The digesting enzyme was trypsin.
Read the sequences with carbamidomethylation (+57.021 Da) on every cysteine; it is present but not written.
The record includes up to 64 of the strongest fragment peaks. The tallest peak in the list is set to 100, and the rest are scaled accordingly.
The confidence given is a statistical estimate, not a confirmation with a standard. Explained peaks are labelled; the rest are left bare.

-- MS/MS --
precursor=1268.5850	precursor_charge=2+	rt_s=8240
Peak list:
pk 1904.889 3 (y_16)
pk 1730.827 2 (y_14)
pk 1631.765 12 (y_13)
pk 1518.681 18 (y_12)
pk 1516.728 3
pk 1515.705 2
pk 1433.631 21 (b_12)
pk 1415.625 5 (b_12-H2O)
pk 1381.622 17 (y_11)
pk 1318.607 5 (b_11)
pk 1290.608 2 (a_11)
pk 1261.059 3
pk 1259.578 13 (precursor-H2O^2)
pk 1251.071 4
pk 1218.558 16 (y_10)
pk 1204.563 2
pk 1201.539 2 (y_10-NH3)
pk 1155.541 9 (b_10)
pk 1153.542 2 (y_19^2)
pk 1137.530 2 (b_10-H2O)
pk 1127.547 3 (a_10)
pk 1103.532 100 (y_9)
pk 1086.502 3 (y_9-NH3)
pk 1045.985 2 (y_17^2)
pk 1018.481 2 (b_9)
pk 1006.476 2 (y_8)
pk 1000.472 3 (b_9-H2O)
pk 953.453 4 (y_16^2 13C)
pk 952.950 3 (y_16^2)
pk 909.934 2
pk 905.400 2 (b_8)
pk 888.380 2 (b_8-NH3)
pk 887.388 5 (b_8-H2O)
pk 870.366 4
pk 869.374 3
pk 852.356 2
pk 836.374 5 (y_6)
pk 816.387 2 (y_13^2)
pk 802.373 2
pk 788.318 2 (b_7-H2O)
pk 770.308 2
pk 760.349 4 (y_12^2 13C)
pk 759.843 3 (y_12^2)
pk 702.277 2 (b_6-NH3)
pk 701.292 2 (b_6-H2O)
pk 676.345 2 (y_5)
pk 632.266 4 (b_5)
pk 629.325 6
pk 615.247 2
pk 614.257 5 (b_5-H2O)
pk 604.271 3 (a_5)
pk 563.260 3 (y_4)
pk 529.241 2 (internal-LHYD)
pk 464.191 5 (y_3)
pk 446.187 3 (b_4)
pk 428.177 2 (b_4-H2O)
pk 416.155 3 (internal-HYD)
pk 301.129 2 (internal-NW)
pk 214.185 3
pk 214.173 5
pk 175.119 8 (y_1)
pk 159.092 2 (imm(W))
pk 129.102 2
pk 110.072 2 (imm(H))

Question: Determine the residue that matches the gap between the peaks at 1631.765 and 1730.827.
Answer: Gap 99.062: valine (V), residue mass 99.068.

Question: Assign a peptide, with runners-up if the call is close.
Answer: ETTNWSSVLHYDPGLCIVCER
Probability correct: 99%
Other possibilities: nothing close

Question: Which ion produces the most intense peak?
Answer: The peak at m/z 1103.532 comes from y_9, that is, the last 9 residues (PGLCIVCER), charge 1+.

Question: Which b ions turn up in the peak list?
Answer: b4, b5, b8, b9, b10, b11 and b12.

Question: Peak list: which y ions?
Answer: y1, y3, y4, y5, y6, y8, y9, y10, y11, y12, y13, y14, y16, y17 and y19.

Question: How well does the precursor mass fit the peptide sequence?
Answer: Calculation gives m/z 1268.5834, hence an error of +1.3 ppm.